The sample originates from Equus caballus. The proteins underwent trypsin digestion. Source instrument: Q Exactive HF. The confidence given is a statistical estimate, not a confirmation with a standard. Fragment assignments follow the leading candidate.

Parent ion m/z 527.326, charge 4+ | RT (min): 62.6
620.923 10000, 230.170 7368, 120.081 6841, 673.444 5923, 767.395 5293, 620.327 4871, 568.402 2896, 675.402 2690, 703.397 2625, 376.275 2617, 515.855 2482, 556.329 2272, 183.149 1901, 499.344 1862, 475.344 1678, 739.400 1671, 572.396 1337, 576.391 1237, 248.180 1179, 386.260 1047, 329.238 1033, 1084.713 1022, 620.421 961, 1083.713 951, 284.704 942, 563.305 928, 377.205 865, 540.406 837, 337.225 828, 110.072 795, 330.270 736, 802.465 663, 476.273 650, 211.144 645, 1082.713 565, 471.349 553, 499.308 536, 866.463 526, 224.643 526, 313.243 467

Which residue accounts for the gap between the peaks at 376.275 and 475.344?
The gap amounts to 99.069; the matching residue is valine (V) at residue mass 99.068.

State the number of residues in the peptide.
Peptide length = 13 residues.

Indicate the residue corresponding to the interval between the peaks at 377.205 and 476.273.
The gap equals 99.068 and corresponds to valine (V), which has a residue mass of 99.068.

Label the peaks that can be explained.
  376.275 y1 +K[TMT6plex]
  475.344 y2 +V
  576.391 y3 +T
  673.444 y4 +P
  337.225 y4++
  515.855 y5++ +K[TMT6plex]
  572.396 y6++ +L
  620.923 y7++ +P
  377.205 b1 +[TMT6plex]-M[Oxidation]
  476.273 b2 +V
  563.305 b3 +S
  620.327 b4 +G
  767.395 b5 +F
  866.463 b6 +V
  499.308 b3-CH4SO
  556.329 b4-CH4SO
  703.397 b5-CH4SO
  802.465 b6-CH4SO
  739.400 a5
  183.149 internal PL-CO
  211.144 internal PL
  471.349 internal LK[TMT6plex]
  568.402 internal PLK[TMT6plex]
  120.081 immonium F
  230.170 intact tag

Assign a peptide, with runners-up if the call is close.
1) [TMT6plex]-M[Oxidation]VSGFVPLK[TMT6plex]PTVK[TMT6plex] (confidence 0.99)

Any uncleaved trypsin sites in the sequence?
None present.

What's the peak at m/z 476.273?
For m/z 476.273, the assignment is b2: the first 2 residues (MV), charge 1+.

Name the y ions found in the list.
y1, y2, y3, y4, y5, y6 and y7.

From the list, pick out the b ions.
b1, b2, b3, b4, b5 and b6.